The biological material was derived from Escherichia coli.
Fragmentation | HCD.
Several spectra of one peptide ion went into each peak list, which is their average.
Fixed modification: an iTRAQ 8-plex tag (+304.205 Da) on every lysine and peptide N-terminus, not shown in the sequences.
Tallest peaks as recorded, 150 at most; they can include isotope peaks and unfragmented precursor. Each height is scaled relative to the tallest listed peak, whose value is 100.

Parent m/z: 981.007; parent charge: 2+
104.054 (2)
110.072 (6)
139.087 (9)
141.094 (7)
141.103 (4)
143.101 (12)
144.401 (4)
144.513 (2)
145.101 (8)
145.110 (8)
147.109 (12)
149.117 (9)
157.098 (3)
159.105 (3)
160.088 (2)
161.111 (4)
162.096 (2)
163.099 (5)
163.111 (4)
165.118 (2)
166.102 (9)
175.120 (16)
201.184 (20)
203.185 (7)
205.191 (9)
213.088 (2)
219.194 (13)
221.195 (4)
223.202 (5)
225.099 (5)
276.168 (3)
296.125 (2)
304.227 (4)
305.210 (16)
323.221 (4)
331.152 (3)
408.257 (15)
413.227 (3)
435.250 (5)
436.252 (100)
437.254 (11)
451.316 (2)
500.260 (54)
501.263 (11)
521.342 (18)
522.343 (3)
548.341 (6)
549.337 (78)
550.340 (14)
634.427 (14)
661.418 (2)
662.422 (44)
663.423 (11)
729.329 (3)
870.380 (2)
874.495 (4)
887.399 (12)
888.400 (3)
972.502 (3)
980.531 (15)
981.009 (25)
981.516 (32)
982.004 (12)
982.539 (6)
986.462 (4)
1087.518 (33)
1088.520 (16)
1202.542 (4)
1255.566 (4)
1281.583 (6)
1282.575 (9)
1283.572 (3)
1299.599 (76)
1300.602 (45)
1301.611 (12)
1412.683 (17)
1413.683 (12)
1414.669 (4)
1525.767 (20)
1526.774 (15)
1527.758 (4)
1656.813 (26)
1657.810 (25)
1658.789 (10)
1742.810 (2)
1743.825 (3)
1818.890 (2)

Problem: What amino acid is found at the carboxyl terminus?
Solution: That is arginine (R).

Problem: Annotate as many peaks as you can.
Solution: 104.054 M immonium; 110.072 H immonium; 157.098 internal-VG; 175.120 y1; 213.088 internal-PD; 225.099 internal-SH; 276.168 y2; 305.210 whole tag; 408.257 a1; 413.227 y3; 436.252 b1; 437.254 b1 isotope; 500.260 y4; 501.263 y4 isotope; 521.342 a2; 522.343 a2 isotope; 549.337 b2; 550.340 b2 isotope; 634.427 a3; 662.422 b3; 663.423 b3 isotope; 729.329 y7; 870.380 y9-NH3; 874.495 b5; 887.399 y9; 888.400 y9 isotope; 972.502 parent-NH3++; 981.009 parent++; 981.516 parent++ isotope; 982.004 parent++ 2nd isotope; 986.462 y10; 1087.518 y11; 1088.520 y11 isotope; 1202.542 y12; 1281.583 y13-H2O; 1282.575 y13-NH3; 1283.572 y13-NH3 isotope; 1299.599 y13; 1300.602 y13 isotope; 1301.611 y13 2nd isotope; 1412.683 y14; 1413.683 y14 isotope; 1414.669 y14 2nd isotope; 1525.767 y15; 1526.774 y15 isotope; 1527.758 y15 2nd isotope

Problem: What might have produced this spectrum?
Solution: MLLPDTVGTGGDSHTR, confident

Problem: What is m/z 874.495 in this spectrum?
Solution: The ion b5 accounts for m/z 874.495: the first 5 residues (MLLPD), charge 1+.

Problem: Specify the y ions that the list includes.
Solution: y1, y2, y3, y4, y7, y9, y10, y11, y12, y13, y14 and y15.